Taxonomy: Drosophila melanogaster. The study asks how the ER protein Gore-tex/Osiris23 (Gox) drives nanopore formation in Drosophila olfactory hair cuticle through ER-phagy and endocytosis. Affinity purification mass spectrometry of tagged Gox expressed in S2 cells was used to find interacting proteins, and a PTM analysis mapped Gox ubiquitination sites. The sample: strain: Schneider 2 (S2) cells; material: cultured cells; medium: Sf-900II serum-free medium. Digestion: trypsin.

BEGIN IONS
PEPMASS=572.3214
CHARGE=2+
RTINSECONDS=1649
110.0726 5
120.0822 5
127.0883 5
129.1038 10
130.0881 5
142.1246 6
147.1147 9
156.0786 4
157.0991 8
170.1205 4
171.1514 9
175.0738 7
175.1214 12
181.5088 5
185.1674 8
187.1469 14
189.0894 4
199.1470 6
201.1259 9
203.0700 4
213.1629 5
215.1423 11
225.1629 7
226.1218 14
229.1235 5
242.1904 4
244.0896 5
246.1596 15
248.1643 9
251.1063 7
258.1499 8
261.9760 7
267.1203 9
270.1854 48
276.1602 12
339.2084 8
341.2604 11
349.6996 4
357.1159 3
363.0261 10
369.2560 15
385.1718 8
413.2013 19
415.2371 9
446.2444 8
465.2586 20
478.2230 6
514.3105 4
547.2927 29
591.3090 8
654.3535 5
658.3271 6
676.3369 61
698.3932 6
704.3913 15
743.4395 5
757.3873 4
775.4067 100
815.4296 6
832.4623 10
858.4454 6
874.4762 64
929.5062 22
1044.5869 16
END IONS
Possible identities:
#1 VGIVVETAEAR | 99%
PTMs: none
Chemical formula: C49H86N14O17
Calculated monoisotopic mass: 1142.6295 Da
Precursor error: -1.1 ppm
Backbone bonds with an ion: 9 of 10
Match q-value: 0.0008
Organism: Drosophila melanogaster
Precursor neutral mass: 1142.628 Da
Order not fixed by the main ion series: A8-E9
Ion assignments: a2 = 129.1038; b2 = 157.0991; int VV-CO = 171.1514; y1 = 175.1214; int IV-CO = 185.1674; int VV = 199.1470; int VE-CO = 201.1259; int IV = 213.1629; int VE = 229.1235; a3 = 242.1904; y2 = 246.1596; b3 = 270.1854; a4 = 341.2604; b4 = 369.2560; y4 = 446.2444; y5 = 547.2927; y6-H2O = 658.3271; y6 = 676.3369; y7 = 775.4067; y8 = 874.4762; y10 = 1044.5869